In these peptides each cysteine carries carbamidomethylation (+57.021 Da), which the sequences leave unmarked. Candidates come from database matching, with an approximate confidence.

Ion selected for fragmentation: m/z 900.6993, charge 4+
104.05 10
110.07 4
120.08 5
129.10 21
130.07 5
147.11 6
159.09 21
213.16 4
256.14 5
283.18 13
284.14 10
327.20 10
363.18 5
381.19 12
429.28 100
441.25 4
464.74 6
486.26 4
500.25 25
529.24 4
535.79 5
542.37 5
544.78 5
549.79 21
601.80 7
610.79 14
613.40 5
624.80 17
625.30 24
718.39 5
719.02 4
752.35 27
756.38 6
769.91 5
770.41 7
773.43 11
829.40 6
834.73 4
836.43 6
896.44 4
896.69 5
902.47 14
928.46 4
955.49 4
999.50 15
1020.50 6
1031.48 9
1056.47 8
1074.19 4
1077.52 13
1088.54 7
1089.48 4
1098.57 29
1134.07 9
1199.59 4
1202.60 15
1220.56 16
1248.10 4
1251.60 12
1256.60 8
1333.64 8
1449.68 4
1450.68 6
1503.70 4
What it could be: {"KDHPFGFVAVPTKNPDGTMNLMNWECAIPGKK": "very high"}
Mods: only the fixed ones
Mass error: +4.4 ppm
Intensity explained: 75%
Backbone bonds with an ion: 18 of 31
From protein: SUMO-conjugating enzyme UBC9 (UBE2I, P63279)
Measured neutral mass: 3598.768 Da
Assignments: Imm-M at 104.05, Imm-H at 110.07, Imm-F at 120.08, y1-18 at 129.10, y1 at 147.11, Imm-W at 159.09, internal-PGK at 283.18, internal-PTK at 327.20, b3-18 at 363.18, b3 at 381.19, y4 at 429.28, internal-PTKN at 441.25, b8^2+ at 464.74, b9^2+ at 500.25, y5 at 542.37, y9^2+ at 544.78, b10^2+ at 549.79, y10^2+ at 601.80, y6 at 613.40, b5 at 625.30, b21^3+ at 756.38, b14^2+ at 769.91, b14^2+ 13C at 770.41, y7 at 773.43, b7 at 829.40, y22^3+ at 834.73, prec-17^4+ at 896.44, prec-17^4+ 13C at 896.69, y8 at 902.47, b8 at 928.46, b9 at 999.50, b19^2+ at 1020.50, y18^2+ at 1031.48, b20^2+ at 1077.52, b10 at 1098.57, b21^2+ at 1134.07, b22^2+ at 1199.59, y10 at 1202.60, b23-17^2+ at 1248.10, y22^2+ at 1251.60, b23^2+ at 1256.60, y11 at 1333.64

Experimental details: The sample was sourced from Homo sapiens. Digestion protease: trypsin. Note that fragmentation was by HCD.